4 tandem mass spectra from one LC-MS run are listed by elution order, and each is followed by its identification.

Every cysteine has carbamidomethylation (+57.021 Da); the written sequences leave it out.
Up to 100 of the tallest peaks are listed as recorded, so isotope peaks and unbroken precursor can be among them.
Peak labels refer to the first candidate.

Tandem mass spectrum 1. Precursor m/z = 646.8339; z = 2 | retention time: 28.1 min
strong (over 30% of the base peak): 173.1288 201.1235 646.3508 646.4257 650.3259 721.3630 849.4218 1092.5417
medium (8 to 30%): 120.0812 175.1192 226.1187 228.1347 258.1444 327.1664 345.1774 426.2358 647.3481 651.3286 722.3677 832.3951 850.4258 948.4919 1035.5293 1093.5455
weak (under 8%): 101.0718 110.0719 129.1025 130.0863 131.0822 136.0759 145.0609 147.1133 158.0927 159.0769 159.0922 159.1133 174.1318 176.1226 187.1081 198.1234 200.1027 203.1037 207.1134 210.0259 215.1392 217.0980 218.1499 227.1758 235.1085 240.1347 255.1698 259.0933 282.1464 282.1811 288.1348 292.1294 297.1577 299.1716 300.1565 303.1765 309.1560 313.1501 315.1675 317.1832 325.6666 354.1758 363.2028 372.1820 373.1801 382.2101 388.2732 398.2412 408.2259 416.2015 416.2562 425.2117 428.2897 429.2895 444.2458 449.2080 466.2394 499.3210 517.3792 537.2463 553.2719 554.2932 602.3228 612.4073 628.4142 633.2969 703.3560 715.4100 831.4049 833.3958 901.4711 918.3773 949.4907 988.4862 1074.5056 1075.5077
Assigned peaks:
- 175.12: y1 +R
- 303.18: y3 +GA
- 466.24: y4 +Y
- 553.27: y5 +S
- 650.33: y6 +P
- 325.67: y6++
- 721.36: y7 +A
- 849.42: y8 +Q
- 425.21: y8++
- 948.49: y9 +V
- 1035.53: y10 +S
- 1092.54: y11 +G
- 201.12: b2 +SL
- 258.14: b3 +G
- 345.18: b4 +S
- 444.25: b5 +V
- 158.09: y1-NH3
- 633.30: y6-NH3
- 703.36: y7-H2O
- 831.40: y8-H2O
- 832.40: y8-NH3
- 1075.51: y11-NH3
- 240.13: b3-H2O
- 327.17: b4-H2O
- 426.24: b5-H2O
- 554.29: b6-H2O
- 173.13: a2
- 317.18: a4
- 145.06: GS internal
- 159.11: SV-CO internal
- 187.11: SV internal
- 200.10: QA internal
- 228.13: VQ internal
- 292.13: YGA internal
- 297.16: QAP internal
- 299.17: VQA internal
- 315.17: SVQ internal
- 101.07: Imm-Q
- 136.08: Imm-Y
- 174.13: a2 M+1
- 176.12: y1 M+1
- 651.33: y6 M+1
- 722.37: y7 M+1
- 833.40: y8-NH3 M+1
- 850.43: y8 M+1
- 949.49: y9 M+1
- 1093.55: y11 M+1
Hits:
  SLGSVQAPSYGAR (firm)
Modified residues: none
Chemical formula: C55H89N17O19
Calculated monoisotopic mass: 1291.6521 Da
Bonds covered: 10 of 12

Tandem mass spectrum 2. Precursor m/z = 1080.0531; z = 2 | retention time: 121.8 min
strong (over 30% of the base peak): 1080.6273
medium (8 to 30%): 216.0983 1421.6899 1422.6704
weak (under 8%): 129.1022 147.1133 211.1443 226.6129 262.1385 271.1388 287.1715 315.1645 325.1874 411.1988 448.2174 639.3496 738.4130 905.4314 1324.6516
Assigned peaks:
- 147.11: y1 +K
- 262.14: y2 +D
- 448.22: y3 +W
- 905.43: y7
- 1421.69: y13
- 216.10: b3 +SAG
- 315.16: b4 +V
- 639.35: b7 +NPL
- 738.41: b8 +V
- 129.10: y1-H2O
- 411.20: b5-H2O
- 1324.65: b15-NH3
- 287.17: a4
- 211.14: PL internal
- 271.14: GVN internal
- 325.19: NPL internal
Hits:
  SAGVNPLVGSTLGTSEQIWDK (good)
Modified residues: none
Chemical formula: C94H151N25O33
Calculated monoisotopic mass: 2158.0906 Da
Bonds covered: 8 of 20
Termini: one end was not made by the enzyme

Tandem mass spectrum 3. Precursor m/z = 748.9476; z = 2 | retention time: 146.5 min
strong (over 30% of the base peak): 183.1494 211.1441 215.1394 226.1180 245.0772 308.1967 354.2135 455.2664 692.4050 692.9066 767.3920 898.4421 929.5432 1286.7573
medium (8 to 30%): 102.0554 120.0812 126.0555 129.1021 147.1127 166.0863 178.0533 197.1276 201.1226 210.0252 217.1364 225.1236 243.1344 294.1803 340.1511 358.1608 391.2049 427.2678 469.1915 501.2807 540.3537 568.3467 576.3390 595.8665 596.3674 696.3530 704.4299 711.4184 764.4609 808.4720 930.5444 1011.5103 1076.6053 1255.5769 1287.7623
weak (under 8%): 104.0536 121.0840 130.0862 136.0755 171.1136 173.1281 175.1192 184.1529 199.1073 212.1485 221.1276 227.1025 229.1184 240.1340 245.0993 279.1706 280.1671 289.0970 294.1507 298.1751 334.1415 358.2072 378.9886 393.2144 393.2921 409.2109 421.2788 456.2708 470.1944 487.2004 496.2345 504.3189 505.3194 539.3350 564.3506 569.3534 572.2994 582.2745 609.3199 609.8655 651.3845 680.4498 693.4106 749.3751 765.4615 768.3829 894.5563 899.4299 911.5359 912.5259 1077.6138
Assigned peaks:
- 166.09: y1 +F
- 279.17: y2 +L
- 576.34: y5 +PLS
- 704.43: y6 +K
- 929.54: y8 +PQ
- 1076.61: y9 +F
- 1286.76: y11 +PL
- 692.41: y12++ +P
- 211.14: b2 +IP
- 308.20: b3 +P
- 421.28: b4 +L
- 568.35: b5 +F
- 609.87: b11++
- 911.54: y8-H2O
- 912.53: y8-NH3
- 183.15: a2
- 540.35: a5
- 280.17: PLS-H2O internal
- 298.18: PLS internal
- 354.21: PQK internal
- 455.27: PPLF internal
- 501.28: FPQK internal
- 564.35: PQKPL internal
- 651.38: PQKPLS internal
- 711.42: PLFPQK internal
- 120.08: Imm-F
- 121.08: Imm-F M+1
- 184.15: a2 M+1
- 212.15: b2 M+1
- 456.27: PPLF internal M+1
- 569.35: b5 M+1
- 692.91: y12++ M+1
- 693.41: y12++ M+2
- 930.54: y8 M+1
- 1077.61: y9 M+1
- 1287.76: y11 M+1
Hits:
  IPPLFPQKPLSLF (firm)
Modified residues: none
Chemical formula: C76H117N15O16
Calculated monoisotopic mass: 1495.8803 Da
Bonds covered: 9 of 12
Termini: one end was not made by the enzyme

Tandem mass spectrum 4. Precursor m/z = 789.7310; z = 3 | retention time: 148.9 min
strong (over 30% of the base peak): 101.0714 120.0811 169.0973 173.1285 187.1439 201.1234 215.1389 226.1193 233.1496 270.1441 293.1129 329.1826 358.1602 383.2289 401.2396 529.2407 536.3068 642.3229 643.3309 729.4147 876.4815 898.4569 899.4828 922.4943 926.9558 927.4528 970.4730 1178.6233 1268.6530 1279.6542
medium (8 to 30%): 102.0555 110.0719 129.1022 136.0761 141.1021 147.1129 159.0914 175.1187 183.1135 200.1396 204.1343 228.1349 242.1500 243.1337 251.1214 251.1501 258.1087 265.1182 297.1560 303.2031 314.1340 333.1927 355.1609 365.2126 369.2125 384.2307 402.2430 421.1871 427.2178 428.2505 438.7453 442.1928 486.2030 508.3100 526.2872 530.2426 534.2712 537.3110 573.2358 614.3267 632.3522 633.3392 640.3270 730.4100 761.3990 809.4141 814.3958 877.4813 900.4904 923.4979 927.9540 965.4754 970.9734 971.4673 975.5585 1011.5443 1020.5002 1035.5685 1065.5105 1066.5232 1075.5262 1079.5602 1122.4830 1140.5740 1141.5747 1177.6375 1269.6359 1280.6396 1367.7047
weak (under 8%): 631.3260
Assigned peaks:
- 175.12: y1 +R
- 421.19: y3 +MD
- 534.27: y4 +L
- 633.34: y5 +V
- 761.40: y6 +Q
- 898.46: y7 +H
- 1011.54: y8 +I
- 1140.57: y9 +E
- 1268.65: y10 +Q
- 1367.70: y11 +V
- 814.40: y13++ +EM
- 926.96: y15++ +PQ
- 970.47: y16++ +S
- 201.12: b2 +SL
- 329.18: b3 +Q
- 428.25: b4 +V
- 1075.53: y18-NH3++
- 183.11: b2-H2O
- 173.13: a2
- 355.16: PQE internal
- 442.19: SPQE internal
- 486.20: PQEM internal
- 101.07: Imm-Q
- 102.06: Imm-E
- 110.07: Imm-H
- 927.45: y15++ M+1
- 927.95: y15++ M+2
- 970.97: y16++ M+1
- 971.47: y16++ M+2
- 1141.57: y9 M+1
Hits:
  SLQVSPQEMVQEIHQVLMDR (firm)
Modified residues: none
Chemical formula: C100H167N29O33S2
Calculated monoisotopic mass: 2366.1723 Da
Bonds covered: 15 of 19
Termini: one end was not made by the enzyme

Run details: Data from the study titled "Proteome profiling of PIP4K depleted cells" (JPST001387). Taxon: Homo sapiens. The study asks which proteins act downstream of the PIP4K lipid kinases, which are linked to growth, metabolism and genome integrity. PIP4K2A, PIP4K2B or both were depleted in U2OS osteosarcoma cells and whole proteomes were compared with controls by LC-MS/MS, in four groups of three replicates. Digestion of the proteins employed trypsin. The experiment used Q Exactive as its mass spectrometer.